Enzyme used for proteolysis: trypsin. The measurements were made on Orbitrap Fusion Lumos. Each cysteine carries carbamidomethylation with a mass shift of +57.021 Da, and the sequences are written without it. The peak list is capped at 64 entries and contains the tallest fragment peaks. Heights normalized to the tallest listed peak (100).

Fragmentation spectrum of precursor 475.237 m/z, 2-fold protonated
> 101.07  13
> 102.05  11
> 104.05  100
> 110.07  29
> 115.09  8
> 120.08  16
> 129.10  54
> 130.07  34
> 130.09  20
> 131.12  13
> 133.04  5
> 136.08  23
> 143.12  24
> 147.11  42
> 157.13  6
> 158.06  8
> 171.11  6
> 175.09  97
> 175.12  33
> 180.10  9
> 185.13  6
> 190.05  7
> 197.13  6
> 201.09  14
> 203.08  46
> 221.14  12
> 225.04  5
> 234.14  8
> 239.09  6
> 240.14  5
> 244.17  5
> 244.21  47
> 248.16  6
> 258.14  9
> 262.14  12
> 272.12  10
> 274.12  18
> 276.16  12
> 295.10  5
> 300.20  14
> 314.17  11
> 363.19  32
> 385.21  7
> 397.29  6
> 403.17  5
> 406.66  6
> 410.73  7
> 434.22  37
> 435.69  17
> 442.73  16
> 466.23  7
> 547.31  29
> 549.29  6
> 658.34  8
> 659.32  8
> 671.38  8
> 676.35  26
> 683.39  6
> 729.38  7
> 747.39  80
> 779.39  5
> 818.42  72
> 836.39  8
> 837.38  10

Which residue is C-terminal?
Lysine (K).

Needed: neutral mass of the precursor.
948.459 Da. Working: subtract the proton mass 1.00728 from the m/z, then multiply by 2.

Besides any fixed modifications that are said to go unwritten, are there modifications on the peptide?
The answer is no.

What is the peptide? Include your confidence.
MAAEIASEK (99%)

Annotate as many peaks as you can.
104.05 imm M, 175.09 a2, 747.39 y7, 818.42 y8, 129.10 y1-H2O, 203.08 b2, 147.11 y1, 434.22 y4, 363.19 y3, 547.31 y5, 676.35 y6, 130.09 y1-NH3, 274.12 b3, 201.09 internal-AE, 276.16 y2, 102.05 imm E, 314.17 internal-AEI, 272.12 internal-AAE, 258.14 y2-H2O, 658.34 y6-H2O, 659.32 y6-NH3, 385.21 internal-AAEI, 466.23 prec-H2O^2+, 729.38 y7-H2O, 157.13 internal-IA-CO, 185.13 internal-IA, 403.17 b4

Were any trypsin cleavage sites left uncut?
It has none.

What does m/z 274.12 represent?
The identity of the m/z 274.12 peak is b3: the first 3 residues (MAA), charge 1+.

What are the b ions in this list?
b2, b3 and b4.

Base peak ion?
At m/z 104.05 the ion is imm M, which denotes the immonium ion of methionine.